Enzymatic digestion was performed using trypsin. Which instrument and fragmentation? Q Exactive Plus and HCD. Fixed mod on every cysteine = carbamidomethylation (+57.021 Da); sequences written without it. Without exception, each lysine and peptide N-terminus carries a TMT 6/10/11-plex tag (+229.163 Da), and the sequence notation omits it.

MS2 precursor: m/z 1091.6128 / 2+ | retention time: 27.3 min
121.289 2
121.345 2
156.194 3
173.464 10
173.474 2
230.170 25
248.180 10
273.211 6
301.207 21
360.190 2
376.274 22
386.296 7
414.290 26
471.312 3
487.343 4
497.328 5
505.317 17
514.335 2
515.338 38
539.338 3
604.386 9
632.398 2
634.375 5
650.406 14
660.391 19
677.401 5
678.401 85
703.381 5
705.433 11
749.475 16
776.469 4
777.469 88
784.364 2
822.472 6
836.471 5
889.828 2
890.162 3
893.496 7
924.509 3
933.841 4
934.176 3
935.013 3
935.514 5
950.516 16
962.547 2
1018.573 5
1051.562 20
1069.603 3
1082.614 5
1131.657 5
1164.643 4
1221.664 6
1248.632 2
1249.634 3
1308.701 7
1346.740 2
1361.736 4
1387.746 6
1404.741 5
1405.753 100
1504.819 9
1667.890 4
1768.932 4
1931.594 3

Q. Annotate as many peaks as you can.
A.
mz,ion
376.274,y1
505.317,y2
604.386,y3
705.433,y4
836.471,y5
893.496,y6
950.516,y7
1051.562,y8
1164.643,y9
1221.664,y10
1308.701,y11
1405.753,y12
703.381,y12²⁺
1504.819,y13
1667.890,y14
1768.932,y15
301.207,b1
414.290,b2
515.338,b3
678.401,b4
777.469,b5
1018.573,b8
1131.657,b9
1346.740,b12
1387.746,y12-H2O
497.328,b3-H2O
660.391,b4-H2O
273.211,a1
386.296,a2
487.343,a3
650.406,a4
749.475,a5
1082.614,p-H2O²⁺
360.190,internal YVP
230.170,intact tag

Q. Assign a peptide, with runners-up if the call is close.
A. ALTYVPSGITGGMTVEK (confidence 99%)

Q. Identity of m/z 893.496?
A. What appears at m/z 893.496 is y6, namely the last 6 residues (GMTVEK), charge 1+.